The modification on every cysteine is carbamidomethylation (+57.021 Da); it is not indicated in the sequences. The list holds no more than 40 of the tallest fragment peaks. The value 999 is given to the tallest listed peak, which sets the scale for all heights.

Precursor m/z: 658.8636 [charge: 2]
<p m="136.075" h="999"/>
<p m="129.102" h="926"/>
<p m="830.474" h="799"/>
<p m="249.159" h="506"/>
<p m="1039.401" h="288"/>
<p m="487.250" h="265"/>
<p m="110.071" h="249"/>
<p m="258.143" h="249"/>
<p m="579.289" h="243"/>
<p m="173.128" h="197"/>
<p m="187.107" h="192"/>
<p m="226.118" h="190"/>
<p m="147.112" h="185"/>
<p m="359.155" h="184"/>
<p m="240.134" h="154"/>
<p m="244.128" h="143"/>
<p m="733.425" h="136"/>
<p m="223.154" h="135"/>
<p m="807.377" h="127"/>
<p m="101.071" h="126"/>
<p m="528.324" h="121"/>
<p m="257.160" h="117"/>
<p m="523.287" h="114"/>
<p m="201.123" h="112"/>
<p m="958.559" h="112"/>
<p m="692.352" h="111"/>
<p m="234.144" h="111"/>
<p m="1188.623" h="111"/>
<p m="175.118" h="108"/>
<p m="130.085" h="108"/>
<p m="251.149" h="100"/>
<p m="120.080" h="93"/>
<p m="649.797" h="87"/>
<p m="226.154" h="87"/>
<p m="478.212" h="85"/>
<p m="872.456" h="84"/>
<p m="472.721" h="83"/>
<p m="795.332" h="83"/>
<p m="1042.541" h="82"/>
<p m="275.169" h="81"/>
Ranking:
1. KDDKPPITFQK (high)
Mods: none | Monoisotopic mass: 1315.7136 Da | Bonds covered: 8 of 10 | Protein match: TAGLN (MEDL_63466, A0A8S3V391) | Residues: 79-89 | Taxon: Mytilus edulis
Matched peaks: 101.071 = imm Q, 120.080 = imm F, 129.102 = y1-H2O, 130.085 = y1-NH3, 147.112 = y1, 226.118 = b2-H2O, 244.128 = b2, 257.160 = y2-H2O, 258.143 = y2-NH3, 275.169 = y2, 359.155 = b3, 487.250 = b4, 523.287 = y4, 733.425 = y6, 830.474 = y7, 958.559 = y8, 1188.623 = y10

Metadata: Sampled organism(s): Mytilus edulis. Conditions of this sample: material: digestive gland mitochondria; extract: phosphoprotein enrichment; treatment: normoxic control. Proteins were cut into peptides with trypsin. Instrument for these spectra: Q Exactive.